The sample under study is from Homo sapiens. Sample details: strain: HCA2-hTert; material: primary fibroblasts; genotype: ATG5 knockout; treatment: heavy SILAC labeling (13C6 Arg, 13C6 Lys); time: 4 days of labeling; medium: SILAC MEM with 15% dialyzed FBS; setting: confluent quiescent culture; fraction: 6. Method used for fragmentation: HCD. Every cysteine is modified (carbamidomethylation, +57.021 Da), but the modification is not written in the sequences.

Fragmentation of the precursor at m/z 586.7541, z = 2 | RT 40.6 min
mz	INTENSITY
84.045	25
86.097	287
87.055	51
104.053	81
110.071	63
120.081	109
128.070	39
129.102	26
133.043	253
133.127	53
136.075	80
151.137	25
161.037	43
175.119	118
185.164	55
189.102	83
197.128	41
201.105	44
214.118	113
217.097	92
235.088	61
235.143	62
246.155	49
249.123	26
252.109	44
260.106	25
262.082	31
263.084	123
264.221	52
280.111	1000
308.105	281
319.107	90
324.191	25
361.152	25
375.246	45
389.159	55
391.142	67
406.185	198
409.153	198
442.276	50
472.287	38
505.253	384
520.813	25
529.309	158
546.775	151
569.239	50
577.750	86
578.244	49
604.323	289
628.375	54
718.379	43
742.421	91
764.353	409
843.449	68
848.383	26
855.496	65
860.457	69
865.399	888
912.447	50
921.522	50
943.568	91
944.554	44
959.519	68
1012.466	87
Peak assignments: 120.081 immonium F | 133.043 a1 | 175.119 y1 | 246.155 y2 | 249.123 internal FT | 260.106 internal CV | 280.111 a2 | 308.105 b2 | 361.152 internal TCV | 389.159 y3-NH3 | 391.142 b3-H2O | 406.185 y3 | 409.153 b3 | 505.253 y4 | 577.750 parent-H2O++ | 578.244 parent-NH3++ | 604.323 y5 | 764.353 y6 | 865.399 y7 | 1012.466 y8
Interpretation: CFTCVVCAR
Probability correct: 99%
Mods: only the fixed ones
Calculated monoisotopic mass: 1171.4937 Da
Bonds covered: 8 of 8
Taxon: Homo sapiens
Measured neutral mass: 1171.494 Da
Residues whose order the peaks leave open: none